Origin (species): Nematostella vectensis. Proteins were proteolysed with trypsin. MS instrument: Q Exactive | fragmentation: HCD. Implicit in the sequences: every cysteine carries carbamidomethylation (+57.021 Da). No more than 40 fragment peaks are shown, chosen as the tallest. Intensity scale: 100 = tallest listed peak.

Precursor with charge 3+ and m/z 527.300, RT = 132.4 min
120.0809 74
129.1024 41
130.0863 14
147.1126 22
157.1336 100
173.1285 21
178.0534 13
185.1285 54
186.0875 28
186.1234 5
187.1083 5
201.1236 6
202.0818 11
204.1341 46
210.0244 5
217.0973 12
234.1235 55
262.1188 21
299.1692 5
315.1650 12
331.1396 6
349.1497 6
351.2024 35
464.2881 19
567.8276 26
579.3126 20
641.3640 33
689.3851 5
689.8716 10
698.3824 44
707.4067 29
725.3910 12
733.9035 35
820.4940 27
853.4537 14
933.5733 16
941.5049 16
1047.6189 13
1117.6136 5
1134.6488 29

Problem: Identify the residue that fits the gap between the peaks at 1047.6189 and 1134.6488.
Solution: The distance between the peaks is 87.0299, which fits the residue mass of serine (S), 87.0320.

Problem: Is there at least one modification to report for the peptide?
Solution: No.

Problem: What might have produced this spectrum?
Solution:
1. LANFSNLLKDIFGK (99%)

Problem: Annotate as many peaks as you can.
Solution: 147.1126: y1 | 204.1341: y2 | 351.2024: y3 | 464.2881: y4 | 579.3126: y5 | 707.4067: y6 | 820.4940: y7 | 933.5733: y8 | 1047.6189: y9 | 1134.6488: y10 | 567.8276: y10++ | 641.3640: y11++ | 698.3824: y12++ | 733.9035: y13++ | 185.1285: b2 | 299.1692: b3 | 129.1024: y1-H2O | 130.0863: y1-NH3 | 186.1234: y2-H2O | 187.1083: y2-NH3 | 1117.6136: y10-NH3 | 689.8716: y12-NH3++ | 725.3910: y13-NH3++ | 157.1336: a2 | 186.0875: internal AN | 202.0818: internal SN | 234.1235: internal NF-CO | 262.1188: internal NF | 315.1650: internal SNL | 331.1396: internal NFS-H2O | 349.1497: internal NFS | 120.0809: imm(F)